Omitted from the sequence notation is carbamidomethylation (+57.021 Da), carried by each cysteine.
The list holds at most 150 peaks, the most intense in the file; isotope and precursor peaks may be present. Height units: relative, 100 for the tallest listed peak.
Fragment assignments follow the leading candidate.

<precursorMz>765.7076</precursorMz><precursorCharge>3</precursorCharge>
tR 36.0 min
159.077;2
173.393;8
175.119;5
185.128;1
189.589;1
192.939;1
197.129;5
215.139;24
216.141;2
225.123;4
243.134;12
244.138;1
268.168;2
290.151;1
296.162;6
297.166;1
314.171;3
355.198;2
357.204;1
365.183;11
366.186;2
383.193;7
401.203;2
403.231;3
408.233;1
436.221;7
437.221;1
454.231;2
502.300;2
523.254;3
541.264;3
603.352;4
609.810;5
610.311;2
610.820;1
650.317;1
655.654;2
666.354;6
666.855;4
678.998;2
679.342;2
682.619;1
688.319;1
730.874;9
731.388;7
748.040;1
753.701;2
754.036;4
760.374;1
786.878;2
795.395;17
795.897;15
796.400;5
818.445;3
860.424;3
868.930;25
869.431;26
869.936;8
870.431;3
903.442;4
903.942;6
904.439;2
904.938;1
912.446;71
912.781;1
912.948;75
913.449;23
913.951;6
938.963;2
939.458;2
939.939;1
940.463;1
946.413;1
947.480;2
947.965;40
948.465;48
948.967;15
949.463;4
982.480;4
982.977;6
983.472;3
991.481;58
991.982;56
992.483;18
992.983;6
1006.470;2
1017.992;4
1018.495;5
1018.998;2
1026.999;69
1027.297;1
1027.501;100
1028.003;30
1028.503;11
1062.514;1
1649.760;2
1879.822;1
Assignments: 159.08 [int. AS]; 175.12 [y1]; 185.13 [int. LA]; 215.14 [a2]; 216.14 [a2 13C]; 225.12 [b2-H2O]; 243.13 [b2]; 244.14 [b2 13C]; 290.15 [y2]; 296.16 [b3-H2O]; 297.17 [b3-H2O 13C]; 314.17 [b3]; 357.20 [y6-H2O++]; 383.19 [b4-H2O]; 401.20 [b4]; 403.23 [y3]; 454.23 [b5-H2O]; 502.30 [y4]; 523.25 [y9-NH3++]; 541.26 [b6-H2O]; 603.35 [y5]; 609.81 [y10++]; 610.31 [y10++ 13C]; 666.35 [y11++]; 666.86 [y11++ 13C]; 730.87 [y12++]; 786.88 [y13-NH3++]; 795.40 [y13++]; 795.90 [y13++ 13C]; 796.40 [y13++ 13C2]; 818.45 [y7]; 860.42 [y14-NH3++]; 868.93 [y14++]; 869.43 [y14++ 13C]; 869.94 [y14++ 13C2]; 870.43 [y14++ 13C3]; 903.44 [y15-H2O++]; 903.94 [y15-NH3++]; 904.44 [y15-NH3++ 13C]; 904.94 [y15-NH3++ 13C2]; 912.45 [y15++]; 912.95 [y15++ 13C]; 913.45 [y15++ 13C2]; 913.95 [y15++ 13C3]; 938.96 [y16-H2O++]; 939.46 [y16-H2O++ 13C]; 946.41 [b9-H2O]; 947.48 [y8]; 947.97 [y16++]; 948.47 [y16++ 13C]; 948.97 [y16++ 13C2]; 949.46 [y16++ 13C3]; 982.48 [y17-H2O++]; 982.98 [y17-NH3++]; 983.47 [y17-NH3++ 13C]; 991.48 [y17++]; 991.98 [y17++ 13C]; 992.48 [y17++ 13C2]; 992.98 [y17++ 13C3]; 1017.99 [y18-H2O++]; 1018.50 [y18-H2O++ 13C]; 1019.00 [y18-H2O++ 13C2]; 1027.00 [y18++]; 1027.50 [y18++ 13C]; 1028.00 [y18++ 13C2]; 1028.50 [y18++ 13C3]; 1062.51 [y9]
Match: ELASASFEELRDESQTVIDR
Match confidence: near certain, 99%
PTMs: none; Backbone bonds with an ion: 17 of 19; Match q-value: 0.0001; Protein: Uncharacterized protein (FEAC_21220, A0A0D8FS95); Organism: Ferrimicrobium acidiphilum; Neutral mass: 2294.101 Da; Residues the ladder does not order: E1-L2, S14-Q15

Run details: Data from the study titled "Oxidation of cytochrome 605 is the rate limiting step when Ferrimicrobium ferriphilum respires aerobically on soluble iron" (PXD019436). The analysed material came from Ferrimicrobium acidiphilum DSM 19497. Conditions of this sample: run type: fraction series; strain: DSM 19497; material: cells; fraction: basic reverse phase fraction 06. The protease here was trypsin. The peptide ions were fragmented by HCD; the mass spectrometer was Orbitrap Fusion.